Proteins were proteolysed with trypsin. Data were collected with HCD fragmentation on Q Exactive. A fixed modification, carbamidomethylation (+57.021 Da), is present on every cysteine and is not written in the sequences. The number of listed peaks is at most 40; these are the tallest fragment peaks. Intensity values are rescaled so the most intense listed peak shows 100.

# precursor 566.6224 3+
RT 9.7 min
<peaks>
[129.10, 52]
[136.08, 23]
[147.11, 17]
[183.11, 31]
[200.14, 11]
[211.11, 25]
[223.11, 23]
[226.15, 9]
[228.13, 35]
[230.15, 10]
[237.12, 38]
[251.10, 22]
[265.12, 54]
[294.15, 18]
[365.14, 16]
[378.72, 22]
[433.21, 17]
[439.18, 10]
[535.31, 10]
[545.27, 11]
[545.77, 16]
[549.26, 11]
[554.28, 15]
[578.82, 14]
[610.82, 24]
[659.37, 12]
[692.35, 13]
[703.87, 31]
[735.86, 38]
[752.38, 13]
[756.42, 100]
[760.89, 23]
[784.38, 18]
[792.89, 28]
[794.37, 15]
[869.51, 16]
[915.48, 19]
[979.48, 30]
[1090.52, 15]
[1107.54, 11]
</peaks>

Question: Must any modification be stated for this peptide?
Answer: Yes, it bears oxidation on M13.

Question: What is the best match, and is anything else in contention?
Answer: LNSYIQGKNEKEM(+15.99)K
Est. probability: 99%

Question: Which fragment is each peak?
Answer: 129.10 y1-H2O, 735.86 y12^2, 228.13 b2, 703.87 y12-CH4SO^2, 979.48 y8, 792.89 y13^2, 211.11 b2-NH3, 610.82 y10^2, 136.08 Imm-Y, 760.89 y13-CH4SO^2, 915.48 y8-CH4SO, 294.15 y2, 784.38 y13-NH3^2, 147.11 y1, 545.77 y9-NH3^2, 365.14 internal NSY, 1090.52 y9-NH3, 794.37 y6, 554.28 y9^2, 578.82 y10-CH4SO^2, 692.35 y11^2, 200.14 a2, 545.27 y9-H2O^2, 1107.54 y9, 230.15 y2-CH4SO

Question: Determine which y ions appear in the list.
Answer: y1, y2, y6, y8, y9, y10, y11, y12 and y13.